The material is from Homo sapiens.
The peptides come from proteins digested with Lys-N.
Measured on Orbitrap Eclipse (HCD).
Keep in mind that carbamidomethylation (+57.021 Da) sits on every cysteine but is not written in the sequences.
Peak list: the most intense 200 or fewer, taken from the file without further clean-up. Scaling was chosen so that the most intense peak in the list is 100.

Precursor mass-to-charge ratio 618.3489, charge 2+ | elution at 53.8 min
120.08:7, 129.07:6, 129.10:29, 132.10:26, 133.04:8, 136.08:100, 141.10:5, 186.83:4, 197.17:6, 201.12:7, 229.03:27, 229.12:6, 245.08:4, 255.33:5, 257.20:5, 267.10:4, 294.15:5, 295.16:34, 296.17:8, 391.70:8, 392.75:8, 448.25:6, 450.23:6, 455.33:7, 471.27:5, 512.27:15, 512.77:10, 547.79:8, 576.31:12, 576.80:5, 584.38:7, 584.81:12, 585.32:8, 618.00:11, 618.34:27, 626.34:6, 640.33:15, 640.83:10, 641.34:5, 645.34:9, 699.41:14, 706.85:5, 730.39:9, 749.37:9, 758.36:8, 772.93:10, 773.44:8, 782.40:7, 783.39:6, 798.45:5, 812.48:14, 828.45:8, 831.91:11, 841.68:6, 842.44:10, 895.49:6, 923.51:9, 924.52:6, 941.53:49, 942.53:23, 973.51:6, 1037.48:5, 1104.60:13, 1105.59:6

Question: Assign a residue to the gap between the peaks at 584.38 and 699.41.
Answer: Taking the difference yields 115.03, in agreement with aspartate (D), residue mass 115.03.

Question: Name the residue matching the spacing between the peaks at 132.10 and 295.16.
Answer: Difference 163.06, in line with tyrosine (Y) (residue mass 163.06).

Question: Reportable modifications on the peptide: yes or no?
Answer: Negative.

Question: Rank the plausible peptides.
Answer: KKVVEDIEYL
P(correct): 99%

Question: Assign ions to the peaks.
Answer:
132.10  y1 +L
295.16  y2 +Y
257.20  b2 +KK
455.33  b4 +VV
584.38  b5 +E
699.41  b6 +D
812.48  b7 +I
941.53  b8 +E
471.27  b8^2
1104.60  b9 +Y
923.51  b8-H2O
924.52  b8-NH3
201.12  int VE-CO
229.12  int VE
245.08  int ED
136.08  imm. Y
296.17  y2+i
942.53  b8+i

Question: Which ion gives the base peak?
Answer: m/z 136.08 is imm. Y: the immonium ion of tyrosine.

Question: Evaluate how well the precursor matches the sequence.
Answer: That is an error of +1.9 ppm, since the calculated m/z is 618.3477.

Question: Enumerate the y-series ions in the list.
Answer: y1 and y2.

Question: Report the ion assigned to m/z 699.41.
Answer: The peak at m/z 699.41 comes from b6, that is, the first 6 residues (KKVVED), charge 1+.